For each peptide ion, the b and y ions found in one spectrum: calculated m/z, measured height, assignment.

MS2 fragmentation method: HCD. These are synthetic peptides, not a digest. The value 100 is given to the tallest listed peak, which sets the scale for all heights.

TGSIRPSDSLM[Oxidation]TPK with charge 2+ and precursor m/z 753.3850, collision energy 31
244.166 (100) <y2+>
814.405 (28) <b8+>
699.378 (23) <b7+>
1014.521 (21) <b10+>
1262.604 (21) <b12+>
345.213 (18) <y3+>
901.437 (13) <b9+>
147.113 (10) <y1+>
515.294 (10) <b5+>
1161.557 (10) <b11+>
581.282 (8) <b11++>
692.365 (8) <y6+>
991.477 (8) <y9+>
492.249 (5) <y4+>
507.764 (5) <b10++>

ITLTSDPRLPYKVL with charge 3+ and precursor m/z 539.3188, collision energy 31
493.313 (100) <y8++>
215.139 (61) <b2+>
701.409 (36) <y12++>
644.867 (28) <y11++>
751.932 (27) <y13++>
231.170 (21) <y2+>
985.619 (17) <y8+>
132.102 (10) <y1+>
594.343 (6) <y10++>
359.265 (5) <y3+>
742.927 (5) <b13++>
429.271 (4) <b4+>
631.330 (4) <b6+>
1288.726 (3) <y11+>
328.223 (2) <b3+>
550.827 (2) <y9++>
619.381 (2) <y5+>
884.484 (2) <b8+>
1187.678 (2) <y10+>
693.393 (1) <b12++>

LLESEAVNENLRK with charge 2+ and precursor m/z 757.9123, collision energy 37
773.426 (100) <y6+>
227.175 (97) <b2+>
943.532 (97) <y8+>
1159.607 (96) <y10+>
1288.649 (89) <y11+>
872.495 (71) <y7+>
1072.575 (42) <y9+>
530.341 (29) <y4+>
659.383 (21) <y5+>
356.218 (13) <b3+>
303.214 (12) <y2+>
580.307 (11) <y10++>
1401.733 (9) <y12+>
472.270 (8) <y8++>
416.298 (6) <y3+>
443.250 (6) <b4+>
147.113 (5) <y1+>
644.828 (5) <y11++>
701.370 (5) <y12++>
436.751 (4) <y7++>
387.217 (3) <y6++>
536.791 (3) <y9++>
572.293 (3) <b5+>
643.330 (3) <b6+>

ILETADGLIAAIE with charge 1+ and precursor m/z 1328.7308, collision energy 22
1068.594 (100) <b11+>
926.519 (60) <b9+>
813.435 (57) <b8+>
1181.678 (54) <b12+>
997.556 (53) <b10+>
700.351 (14) <b7+>
643.330 (4) <b6+>
686.408 (4) <y7+>
528.303 (3) <b5+>
801.435 (3) <y8+>
516.303 (2) <y5+>
629.387 (2) <y6+>
872.472 (2) <y9+>
973.520 (2) <y10+>
1102.563 (2) <y11+>
457.266 (1) <b4+>

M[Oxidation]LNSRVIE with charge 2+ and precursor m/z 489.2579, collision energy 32
717.389 (100) <y6+>
603.346 (23) <y5+>
830.473 (23) <y7+>
148.060 (20) <y1+>
309.655 (15) <b5++>
618.303 (14) <b5+>
359.189 (9) <b6++>
261.127 (8) <b2+>
261.145 (4) <y2+>
516.314 (4) <y4+>
375.170 (3) <b3+>

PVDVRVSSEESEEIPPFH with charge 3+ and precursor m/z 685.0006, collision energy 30
497.251 (100) <y4+>
722.334 (17) <b13++>
156.077 (13) <y1+>
549.775 (12) <b10++>
657.812 (11) <b12++>
197.128 (10) <b2+>
400.198 (9) <y3+>
610.335 (9) <y5+>
1098.543 (9) <b10+>
593.291 (8) <b11++>
249.129 (7) <y4++>
928.937 (7) <y16++>
969.500 (7) <b9+>
1443.660 (7) <b13+>
978.471 (6) <y17++>
312.155 (5) <b3+>
868.420 (5) <y7+>
871.423 (5) <y15++>
739.377 (4) <y6+>
303.145 (3) <y2+>
485.254 (3) <b9++>
840.457 (3) <b8+>
955.452 (3) <y8+>
567.325 (2) <b5+>
753.425 (2) <b7+>
1314.617 (2) <b12+>

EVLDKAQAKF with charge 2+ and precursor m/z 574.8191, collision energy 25
920.520 (100) <y8+>
460.764 (88) <y8++>
229.118 (77) <b2+>
807.436 (57) <y7+>
855.457 (42) <b8+>
492.280 (39) <b9++>
294.181 (34) <y2+>
692.409 (34) <y6+>
564.314 (30) <y5+>
510.298 (29) <y9++>
365.218 (18) <y3+>
784.420 (18) <b7+>
166.086 (15) <y1+>
342.202 (11) <b3+>
457.229 (10) <b4+>
493.277 (10) <y4+>
656.361 (8) <b6+>
404.222 (7) <y7++>
983.552 (7) <b9+>
346.708 (5) <y6++>
585.324 (5) <b5+>
1019.588 (2) <y9+>

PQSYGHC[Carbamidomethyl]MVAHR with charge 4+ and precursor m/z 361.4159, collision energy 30
383.215 (100) <y3+>
175.119 (57) <y1+>
415.666 (57) <b7++>
312.178 (48) <y2+>
482.283 (45) <y4+>
773.355 (37) <y6+>
613.324 (23) <y5+>
484.221 (20) <y8++>
226.119 (17) <b2+>
455.710 (15) <y7++>
335.651 (14) <b6++>
670.294 (12) <b6+>
156.593 (10) <y2++>
313.151 (6) <b3+>
387.181 (6) <y6++>
565.753 (6) <y9++>
192.111 (5) <y3++>
304.143 (2) <y7+++>
533.235 (1) <b5+>

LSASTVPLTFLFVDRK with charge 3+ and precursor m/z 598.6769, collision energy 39
1235.715 (100) <y10+>
664.378 (41) <y5+>
1025.578 (39) <y8+>
303.214 (32) <y2+>
618.361 (27) <y10++>
777.462 (26) <y6+>
201.123 (25) <b2+>
924.530 (24) <y7+>
517.309 (17) <y4+>
1138.662 (13) <y9+>
418.241 (9) <y3+>
513.293 (5) <y8++>
569.835 (3) <y9++>
667.895 (3) <y11++>
147.113 (2) <y1+>
359.193 (2) <b4+>
559.309 (2) <b6+>
1334.783 (2) <y11+>
272.160 (1) <b3+>
332.692 (1) <y5++>
462.769 (1) <y7++>
797.454 (1) <y14++>

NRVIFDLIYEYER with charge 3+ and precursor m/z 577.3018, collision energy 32
759.331 (100) <y5+>
745.399 (73) <b6+>
858.483 (63) <b7+>
596.267 (29) <y4+>
467.225 (25) <y3+>
872.415 (16) <y6+>
971.567 (16) <b8+>
483.304 (10) <b4+>
175.119 (8) <y1+>
380.169 (5) <y5++>
373.203 (3) <b6++>
630.372 (3) <b5+>
304.162 (2) <y2+>
370.220 (2) <b3+>
429.745 (2) <b7++>
985.499 (2) <y7+>

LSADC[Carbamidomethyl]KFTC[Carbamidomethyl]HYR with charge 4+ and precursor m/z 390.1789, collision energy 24
482.208 (100) <y11+++>
643.774 (82) <y9++>
391.176 (48) <y8+++>
586.260 (44) <y8++>
453.197 (41) <y10+++>
635.272 (18) <y4+>
679.292 (18) <y10++>
429.518 (17) <y9+++>
475.241 (16) <y3+>
883.388 (16) <y6+>
736.320 (14) <y5+>
338.182 (13) <y2+>
506.245 (13) <y7++>
442.198 (12) <y6++>
201.123 (8) <b2+>
368.663 (6) <y5++>
175.119 (5) <y1+>
238.124 (5) <y3++>
387.187 (4) <b4+>
318.140 (3) <y4++>
1011.483 (3) <y7+>

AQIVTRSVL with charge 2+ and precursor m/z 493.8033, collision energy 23
787.504 (100) <y7+>
200.103 (75) <b2+>
674.420 (62) <y6+>
313.187 (23) <b3+>
575.351 (23) <y5+>
855.505 (11) <b8+>
756.436 (9) <b7+>
132.102 (7) <y1+>
378.722 (5) <b7++>
428.256 (5) <b8++>
394.255 (4) <y7++>
412.255 (4) <b4+>
474.303 (4) <y4+>
458.285 (3) <y8++>
669.404 (3) <b6+>
231.170 (2) <y2+>
335.206 (1) <b6++>

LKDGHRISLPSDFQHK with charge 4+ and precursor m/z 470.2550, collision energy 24
546.278 (100) <y14+++>
510.801 (71) <b9++>
588.976 (58) <y15+++>
660.357 (46) <b12++>
429.709 (38) <y7++>
280.153 (33) <y4++>
559.299 (17) <y4+>
674.326 (17) <y5+>
761.358 (17) <y6+>
858.410 (17) <y7+>
454.259 (12) <b8++>
507.936 (12) <y13+++>
147.113 (8) <y1+>
242.186 (8) <b2+>
284.172 (8) <y2+>
602.844 (8) <b11++>
412.230 (4) <y3+>
440.574 (4) <b12+++>
577.969 (4) <b15+++>
797.920 (4) <b14++>